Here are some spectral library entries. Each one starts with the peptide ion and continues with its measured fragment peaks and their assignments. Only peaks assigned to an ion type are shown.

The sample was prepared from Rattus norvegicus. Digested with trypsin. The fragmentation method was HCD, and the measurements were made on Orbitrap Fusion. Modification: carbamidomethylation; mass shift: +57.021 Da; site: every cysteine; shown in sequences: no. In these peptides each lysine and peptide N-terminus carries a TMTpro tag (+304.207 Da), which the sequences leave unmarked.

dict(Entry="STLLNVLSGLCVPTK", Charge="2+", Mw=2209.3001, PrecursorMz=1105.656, data=[(305.214, 35, "intact tag"), (392.246, 18, "b1"), (451.320, 57, "y1"), (493.295, 21, "b2"), (606.379, 32, "b3"), (631.408, 9, "y3-H2O"), (649.420, 100, "y3"), (719.462, 24, "b4"), (748.490, 16, "y4"), (833.504, 28, "b5"), (932.574, 23, "b6"), (1045.655, 18, "b7"), (1046.660, 19, "b7 iso1")])
Probability: 0.99

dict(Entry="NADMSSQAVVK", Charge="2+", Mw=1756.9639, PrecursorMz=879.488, data=[(216.098, 5, "int SQ"), (305.214, 36, "intact tag"), (391.262, 9, "a1"), (419.257, 47, "b1"), (451.319, 100, "y1"), (462.300, 9, "a2"), (490.294, 21, "b2"), (550.388, 59, "y2"), (605.321, 70, "b3"), (649.456, 28, "y3"), (708.366, 5, "a4"), (720.492, 27, "y4"), (736.361, 24, "b4"), (795.399, 4, "a5"), (805.382, 6, "b5-H2O"), (823.392, 23, "b5"), (848.552, 11, "y5"), (870.480, 5, "precursor-H2O++"), (870.978, 11, "precursor-NH3++"), (892.412, 6, "b6-H2O"), (910.425, 13, "b6"), (935.583, 9, "y6"), (1010.487, 9, "a7"), (1020.472, 11, "b7-H2O"), (1022.613, 8, "y7"), (1038.483, 33, "b7"), (1081.522, 5, "a8"), (1092.497, 4, "b8-NH3"), (1109.519, 45, "b8"), (1153.655, 9, "y8"), (1180.591, 4, "a9"), (1208.587, 39, "b9"), (1268.682, 6, "y9"), (1307.655, 16, "b10"), (1339.719, 4, "y10")])
Probability: 0.99

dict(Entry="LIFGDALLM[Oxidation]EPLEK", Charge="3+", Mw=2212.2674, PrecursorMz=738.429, data=[(120.081, 14, "imm F"), (183.149, 26, "int PL-CO"), (199.180, 3, "int LL-CO"), (211.144, 13, "int PL"), (215.139, 3, "int LE-CO"), (227.175, 1, "int LL"), (243.133, 5, "int LE"), (244.092, 4, "int GDA"), (249.090, 11, "int M[Oxidation]E-CO"), (259.074, 12, "int M[Oxidation]E-H2O"), (261.126, 11, "int LM[Oxidation]"), (277.085, 17, "int M[Oxidation]E"), (298.212, 2, "int ALL"), (305.214, 13, "intact tag"), (320.124, 21, "int FGD"), (340.186, 6, "int EPL"), (347.227, 2, "y3++"), (374.138, 2, "int M[Oxidation]EP"), (374.211, 2, "int LLM[Oxidation]"), (390.169, 8, "int LM[Oxidation]E"), (390.303, 6, "a1"), (391.161, 4, "int FGDA"), (395.753, 18, "y4++"), (418.298, 38, "b1"), (433.208, 3, "int IFGD"), (451.320, 65, "y1"), (503.387, 3, "a2"), (531.382, 68, "b2"), (562.351, 10, "y2-H2O"), (580.362, 54, "y2"), (650.456, 3, "a3"), (678.451, 18, "b3"), (693.446, 22, "y3"), (735.472, 6, "b4"), (772.488, 4, "y4-H2O"), (790.499, 89, "y4"), (850.499, 67, "b5"), (893.542, 5, "a6"), (901.530, 10, "y5-H2O"), (919.542, 10, "y5"), (921.536, 100, "b6"), (1002.578, 6, "y6-CH4SO"), (1006.625, 8, "a7"), (1034.620, 48, "b7"), (1066.574, 3, "y6"), (1119.707, 2, "a8"), (1147.704, 10, "b8"), (1230.743, 3, "b9-CH4SO"), (1294.737, 2, "b9"), (1359.787, 2, "b10-CH4SO")])
Probability: 0.99

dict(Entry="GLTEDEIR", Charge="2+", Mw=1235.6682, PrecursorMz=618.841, data=[(157.108, 2, "y1-H2O"), (158.092, 19, "y1-NH3"), (175.119, 74, "y1"), (197.128, 4, "int LT-H2O"), (215.139, 5, "int LT"), (227.066, 3, "int ED-H2O"), (231.097, 2, "int TE"), (245.077, 7, "int ED"), (271.176, 16, "y2-NH3"), (288.203, 100, "y2"), (305.214, 13, "intact tag"), (334.240, 2, "a1"), (346.124, 6, "int TED"), (362.236, 13, "b1"), (374.119, 3, "int EDE"), (399.235, 9, "y3-H2O"), (400.219, 3, "y3-NH3"), (417.245, 83, "y3"), (447.325, 7, "a2"), (459.208, 2, "int LTED"), (475.167, 6, "int TEDE"), (475.320, 19, "b2"), (515.246, 6, "y4-NH3"), (532.273, 26, "y4"), (558.357, 4, "b3-H2O"), (576.367, 13, "b3"), (609.836, 4, "precursor-H2O++"), (661.316, 2, "y5"), (677.416, 2, "a4"), (705.410, 12, "b4"), (762.363, 5, "y6"), (820.437, 42, "b5"), (875.446, 5, "y7"), (921.485, 7, "a6"), (949.480, 29, "b6")])
Probability: 0.99

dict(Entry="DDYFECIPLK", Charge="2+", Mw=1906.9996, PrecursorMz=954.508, data=[(120.081, 3, "imm F"), (136.076, 3, "imm Y"), (183.149, 3, "int IP-CO"), (211.144, 2, "int IP"), (277.118, 3, "int FE"), (279.098, 1, "int DY"), (305.214, 17, "intact tag"), (420.241, 20, "b1"), (437.148, 3, "int FEC"), (451.320, 51, "y1"), (535.268, 43, "b2"), (555.208, 1, "int DYFE"), (564.404, 8, "y2"), (643.446, 2, "y3-H2O"), (661.456, 100, "y3"), (670.336, 6, "a3"), (698.332, 20, "b3"), (774.541, 8, "y4"), (817.405, 8, "a4"), (845.400, 18, "b4"), (934.571, 6, "y5"), (946.446, 5, "a5"), (956.431, 1, "b5-H2O"), (974.442, 23, "b5"), (1045.604, 1, "y6-H2O"), (1063.615, 4, "y6"), (1106.477, 17, "a6"), (1116.462, 1, "b6-H2O"), (1134.473, 38, "b6"), (1210.684, 2, "y7"), (1219.562, 6, "a7"), (1229.546, 1, "b7-H2O"), (1247.557, 14, "b7"), (1373.744, 1, "y8"), (1457.693, 2, "b9")])
Probability: 0.99